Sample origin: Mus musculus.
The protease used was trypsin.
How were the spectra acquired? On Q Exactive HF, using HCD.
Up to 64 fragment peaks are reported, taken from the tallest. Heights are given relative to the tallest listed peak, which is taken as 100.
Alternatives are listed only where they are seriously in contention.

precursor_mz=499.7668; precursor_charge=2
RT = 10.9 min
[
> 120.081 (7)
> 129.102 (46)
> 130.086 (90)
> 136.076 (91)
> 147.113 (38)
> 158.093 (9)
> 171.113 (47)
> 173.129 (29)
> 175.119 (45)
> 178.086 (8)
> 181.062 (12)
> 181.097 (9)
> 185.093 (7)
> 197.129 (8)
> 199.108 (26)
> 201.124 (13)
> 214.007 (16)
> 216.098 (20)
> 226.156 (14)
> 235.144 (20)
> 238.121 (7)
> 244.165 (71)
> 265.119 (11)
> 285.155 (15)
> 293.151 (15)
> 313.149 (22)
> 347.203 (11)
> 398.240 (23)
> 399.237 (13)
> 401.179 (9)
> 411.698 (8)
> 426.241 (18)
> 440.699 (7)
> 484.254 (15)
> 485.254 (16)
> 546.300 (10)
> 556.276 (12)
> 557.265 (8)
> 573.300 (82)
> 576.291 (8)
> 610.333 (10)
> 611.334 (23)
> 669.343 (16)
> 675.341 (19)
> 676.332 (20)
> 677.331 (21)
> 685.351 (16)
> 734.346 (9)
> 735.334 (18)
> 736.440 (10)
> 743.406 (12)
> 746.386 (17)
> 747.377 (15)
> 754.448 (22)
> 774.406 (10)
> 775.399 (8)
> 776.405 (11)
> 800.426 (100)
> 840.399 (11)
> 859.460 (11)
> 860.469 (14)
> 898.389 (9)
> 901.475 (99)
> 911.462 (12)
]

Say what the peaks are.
{"175.119": "y1", "347.203": "y3", "573.300": "y5", "743.406": "y7", "800.426": "y8", "901.475": "y9", "199.108": "b2", "313.149": "b4", "158.093": "y1-NH3", "556.276": "y5-NH3", "181.097": "b2-H2O", "238.121": "b3-H2O", "171.113": "a2", "285.155": "a4", "216.098": "int TGG"}

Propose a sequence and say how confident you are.
#1 PTGGLPETAR (prob. 99%)